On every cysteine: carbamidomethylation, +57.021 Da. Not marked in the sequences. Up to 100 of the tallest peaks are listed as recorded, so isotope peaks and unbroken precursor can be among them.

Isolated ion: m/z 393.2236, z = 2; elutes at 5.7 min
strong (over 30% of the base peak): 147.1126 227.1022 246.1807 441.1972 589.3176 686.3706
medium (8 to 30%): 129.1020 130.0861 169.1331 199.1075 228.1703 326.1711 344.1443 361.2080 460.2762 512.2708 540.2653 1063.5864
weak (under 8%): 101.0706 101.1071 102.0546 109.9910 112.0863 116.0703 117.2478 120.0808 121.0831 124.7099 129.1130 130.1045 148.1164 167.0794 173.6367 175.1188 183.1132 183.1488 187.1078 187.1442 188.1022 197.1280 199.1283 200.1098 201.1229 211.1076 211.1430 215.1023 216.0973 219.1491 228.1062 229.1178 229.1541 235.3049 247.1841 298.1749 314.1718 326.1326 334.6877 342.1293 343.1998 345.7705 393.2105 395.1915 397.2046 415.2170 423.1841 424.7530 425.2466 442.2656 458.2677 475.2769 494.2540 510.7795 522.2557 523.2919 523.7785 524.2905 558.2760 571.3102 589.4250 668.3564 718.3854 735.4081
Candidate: VPEVDVK
Probability: 99%
Monoisotopic mass: 784.4331 Da; Mass error: -0.5 ppm; Bond coverage: 6 of 6; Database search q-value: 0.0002
Fragment assignments: immonium K = 101.1071, immonium E = 102.0546, y1-H2O = 129.1020, y1-NH3 = 130.0861, y1-H2O iso1 = 130.1045, y1 = 147.1126, y1 iso1 = 148.1164, a2 = 169.1331, int(VD-CO) = 187.1078, b2 = 197.1280, int(PE-CO) = 199.1075, int(PE-CO) iso1 = 200.1098, int(EV-CO) = 201.1229, int(EV-H2O) = 211.1076, int(VD) = 215.1023, int(PE) = 227.1022, int(PE) iso1 = 228.1062, y2-H2O = 228.1703, int(EV) = 229.1178, y2-NH3 = 229.1541, y2 = 246.1807, y2 iso1 = 247.1841, a3 = 298.1749, int(VDV) = 314.1718, int(EVD-H2O) = 326.1326, b3 = 326.1711, y6-H2O(2+) = 334.6877, y3-H2O = 343.1998, int(EVD) = 344.1443, y3 = 361.2080, int(PEVD) = 441.1972, y4-H2O = 442.2656, y4 = 460.2762, a5 = 512.2708, b5-H2O = 522.2557, b5 = 540.2653, y5-H2O = 571.3102, y5 = 589.3176, y6-H2O = 668.3564, y6 = 686.3706

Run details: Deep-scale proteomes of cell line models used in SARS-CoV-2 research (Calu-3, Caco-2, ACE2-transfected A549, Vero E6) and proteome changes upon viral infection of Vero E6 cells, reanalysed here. Digestion was done with trypsin. Mass spectrometer used: Orbitrap Fusion Lumos.